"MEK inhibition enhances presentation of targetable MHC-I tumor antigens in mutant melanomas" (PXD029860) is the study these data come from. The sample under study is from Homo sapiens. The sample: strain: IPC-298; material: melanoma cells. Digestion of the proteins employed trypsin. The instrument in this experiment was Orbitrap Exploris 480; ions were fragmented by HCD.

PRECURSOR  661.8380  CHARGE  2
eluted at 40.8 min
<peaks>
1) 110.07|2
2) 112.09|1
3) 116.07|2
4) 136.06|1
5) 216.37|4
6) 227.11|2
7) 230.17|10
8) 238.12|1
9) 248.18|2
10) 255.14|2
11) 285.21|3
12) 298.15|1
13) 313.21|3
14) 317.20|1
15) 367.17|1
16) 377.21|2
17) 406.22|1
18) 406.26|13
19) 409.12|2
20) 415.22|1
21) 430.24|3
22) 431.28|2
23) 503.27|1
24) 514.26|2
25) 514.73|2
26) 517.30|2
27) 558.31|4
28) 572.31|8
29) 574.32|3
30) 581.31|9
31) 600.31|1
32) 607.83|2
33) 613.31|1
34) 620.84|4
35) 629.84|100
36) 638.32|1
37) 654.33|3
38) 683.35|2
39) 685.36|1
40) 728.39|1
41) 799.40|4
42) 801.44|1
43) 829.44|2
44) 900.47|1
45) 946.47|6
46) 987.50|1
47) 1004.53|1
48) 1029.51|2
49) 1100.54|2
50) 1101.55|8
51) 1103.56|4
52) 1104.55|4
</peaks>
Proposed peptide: [TMT6plex]-M[Oxidation]FGGPGTASRP
Match probability: 80%
Annotation: {"precursor-CH4SO++": 629.84, "tag ion": 230.17, "y10+": 946.47, "y9+": 799.40, "b4-CH4SO+": 574.32, "y4+": 430.24, "y1+": 116.07, "b7-CH4SO+": 829.44, "y5-NH3+": 514.26, "y2-NH3+": 255.14, "b3-CH4SO+": 517.30, "b1+": 377.21, "b9-CH4SO+": 987.50, "y7+": 685.36, "Imm-R-NH3": 112.09, "b6-CH4SO+": 728.39, "b4+": 638.32, "b8-CH4SO+": 900.47}